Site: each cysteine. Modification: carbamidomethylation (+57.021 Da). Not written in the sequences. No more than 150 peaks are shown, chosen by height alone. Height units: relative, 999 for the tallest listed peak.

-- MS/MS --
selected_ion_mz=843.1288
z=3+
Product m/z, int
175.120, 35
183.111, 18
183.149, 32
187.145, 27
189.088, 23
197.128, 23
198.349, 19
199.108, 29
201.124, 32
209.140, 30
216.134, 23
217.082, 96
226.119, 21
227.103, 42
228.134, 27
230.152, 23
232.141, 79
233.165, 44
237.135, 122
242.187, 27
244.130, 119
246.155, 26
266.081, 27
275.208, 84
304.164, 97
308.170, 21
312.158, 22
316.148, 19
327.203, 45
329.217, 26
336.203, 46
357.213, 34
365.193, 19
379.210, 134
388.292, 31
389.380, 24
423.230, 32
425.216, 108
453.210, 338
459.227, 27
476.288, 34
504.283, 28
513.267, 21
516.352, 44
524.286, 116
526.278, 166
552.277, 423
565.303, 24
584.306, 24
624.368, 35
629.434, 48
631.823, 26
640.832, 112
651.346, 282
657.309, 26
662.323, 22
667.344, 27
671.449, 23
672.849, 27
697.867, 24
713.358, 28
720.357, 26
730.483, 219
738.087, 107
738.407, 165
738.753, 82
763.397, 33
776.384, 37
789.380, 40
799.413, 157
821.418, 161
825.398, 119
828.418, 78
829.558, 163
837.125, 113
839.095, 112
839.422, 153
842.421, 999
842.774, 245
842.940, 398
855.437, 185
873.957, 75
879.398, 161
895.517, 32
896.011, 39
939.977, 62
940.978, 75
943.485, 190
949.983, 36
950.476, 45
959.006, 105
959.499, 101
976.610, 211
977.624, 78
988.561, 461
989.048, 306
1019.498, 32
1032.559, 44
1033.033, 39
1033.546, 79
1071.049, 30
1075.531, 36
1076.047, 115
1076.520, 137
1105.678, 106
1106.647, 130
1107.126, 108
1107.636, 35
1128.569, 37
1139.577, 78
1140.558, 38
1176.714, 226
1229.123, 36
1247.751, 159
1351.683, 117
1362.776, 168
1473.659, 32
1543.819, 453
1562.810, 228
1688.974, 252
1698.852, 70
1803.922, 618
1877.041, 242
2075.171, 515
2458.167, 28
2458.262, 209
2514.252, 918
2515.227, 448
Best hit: RFFTLVWDTKIEILNVTFER
Estimated confidence: toss-up
Close rivals: none
Matched peaks:
988.561 → b16++
552.277 → y4+
651.346 → y5+
1877.041 → b15+
524.286 → b8-H2O++
837.125 → precursor-H2O+++
304.164 → y2+
873.957 → y14-NH3++
175.120 → y1+
226.119 → y3++

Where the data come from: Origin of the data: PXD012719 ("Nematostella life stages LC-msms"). This one is from Nematostella vectensis. The enzyme used for digestion was trypsin. The mass spectrometer used for acquisition was Q Exactive. Multiply charged fragments may be listed at their singly charged m/z, since the data were charge-deconvoluted.